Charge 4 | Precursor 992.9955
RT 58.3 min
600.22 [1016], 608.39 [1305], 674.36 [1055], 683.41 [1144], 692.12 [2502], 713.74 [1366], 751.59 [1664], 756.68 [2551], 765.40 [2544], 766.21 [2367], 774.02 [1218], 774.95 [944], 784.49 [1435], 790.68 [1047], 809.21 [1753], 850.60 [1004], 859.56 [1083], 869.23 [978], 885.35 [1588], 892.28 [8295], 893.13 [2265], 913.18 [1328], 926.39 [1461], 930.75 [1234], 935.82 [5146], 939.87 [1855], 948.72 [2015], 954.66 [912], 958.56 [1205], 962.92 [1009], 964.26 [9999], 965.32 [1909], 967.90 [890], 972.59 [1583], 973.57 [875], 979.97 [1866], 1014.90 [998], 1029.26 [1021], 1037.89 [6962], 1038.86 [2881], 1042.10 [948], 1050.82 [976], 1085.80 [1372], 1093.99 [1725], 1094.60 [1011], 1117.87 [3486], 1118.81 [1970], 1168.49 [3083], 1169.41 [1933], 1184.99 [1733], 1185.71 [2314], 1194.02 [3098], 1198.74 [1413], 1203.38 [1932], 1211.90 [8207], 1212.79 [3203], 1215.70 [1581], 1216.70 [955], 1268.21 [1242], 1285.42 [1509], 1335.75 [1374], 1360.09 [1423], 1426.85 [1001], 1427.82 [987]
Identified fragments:
m/z 784.49: b8
m/z 885.35: b9
m/z 892.28: y16++
m/z 935.82: y17++
m/z 948.72: b18++
m/z 964.26: y18++
m/z 972.59: b10
m/z 973.57: b10 isotope
m/z 1037.89: y19++
m/z 1050.82: b20++
m/z 1093.99: b21++
m/z 1117.87: y20++
m/z 1168.49: y21++
m/z 1211.90: y22++
m/z 1215.70: y11
m/z 1216.70: y11 isotope
m/z 1285.42: y23++
m/z 1335.75: y24++
Interpretation: LAGTERGVTSPETTFSTC(+57.02)FGSPFLPLPAHVYAEMLGK, probability 0.90
Monoisotopic mass: 3967.9488 Da
Backbone bonds with an ion: 13 of 36
Species: Bacillus subtilis
Precursor neutral mass: 3967.953 Da
Order not fixed by the main ion series: L1-V8, P11-T13, P22-L26, P27-K37

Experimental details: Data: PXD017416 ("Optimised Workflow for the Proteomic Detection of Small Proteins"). In terms of species, the sample is from Bacillus subtilis subsp. subtilis str. 168. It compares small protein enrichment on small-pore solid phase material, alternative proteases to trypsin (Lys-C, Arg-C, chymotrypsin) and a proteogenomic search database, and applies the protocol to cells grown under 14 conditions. Recorded for this sample: strain: 168 trp+; material: cells (intracellular proteins); extract: Lys-C digest; method: LTQ Orbitrap Elite, CID. The protease used was trypsin. Fragmentation: CID. Low-resolution MS/MS; allow 0.5 m/z on fragment masses.